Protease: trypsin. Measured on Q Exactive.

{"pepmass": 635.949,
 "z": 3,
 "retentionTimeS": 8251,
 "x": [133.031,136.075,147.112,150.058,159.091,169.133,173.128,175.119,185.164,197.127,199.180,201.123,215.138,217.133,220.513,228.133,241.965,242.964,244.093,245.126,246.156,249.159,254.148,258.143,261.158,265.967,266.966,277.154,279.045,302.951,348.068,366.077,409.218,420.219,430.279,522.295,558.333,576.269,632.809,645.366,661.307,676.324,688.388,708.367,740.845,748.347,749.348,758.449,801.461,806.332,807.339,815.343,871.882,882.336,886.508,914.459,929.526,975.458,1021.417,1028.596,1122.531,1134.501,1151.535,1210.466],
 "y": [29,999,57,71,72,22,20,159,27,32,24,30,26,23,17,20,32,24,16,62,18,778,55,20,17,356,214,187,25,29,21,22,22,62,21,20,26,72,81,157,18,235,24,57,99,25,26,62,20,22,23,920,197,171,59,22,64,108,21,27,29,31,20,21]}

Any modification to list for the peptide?
Yes. To be listed: methylthio (MMTS) blocking on C3 and methylthio (MMTS) blocking on C10.

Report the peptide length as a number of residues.
16 residues.

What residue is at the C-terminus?
That is arginine (R).

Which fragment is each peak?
{"y1": 175.119, "y4": 420.219, "y8": 882.336, "y10": 1151.535, "y10++": 576.269, "y11++": 632.809, "y12++": 676.324, "y13++": 740.845, "y14++": 815.343, "y15++": 871.882, "b2": 277.154, "y2-NH3": 245.126, "y9-NH3": 1021.417, "y10-NH3": 1134.501, "y14-H2O++": 806.332, "a2": 249.159, "int(SI-CO)": 173.128, "int(SI)": 201.123, "int(C(mmts)E)": 279.045, "int(C(mmts)ES-H2O)": 348.068, "int(C(mmts)ES)": 366.077, "immonium Y": 136.075}

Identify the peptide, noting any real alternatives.
YLC(mmts)ESIIRPC(mmts)SESASR
Posterior probability: 0.99

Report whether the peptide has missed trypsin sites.
Missed sites: 0.

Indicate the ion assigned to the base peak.
m/z: 136.075 | Ion: immonium Y | Description: the immonium ion of tyrosine

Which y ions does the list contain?
y1, y4, y8, y10, y11, y12, y13, y14 and y15.

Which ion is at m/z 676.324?
The m/z 676.324 peak is y12++, meaning the last 12 residues (SIIRPCSESASR), charge 2+.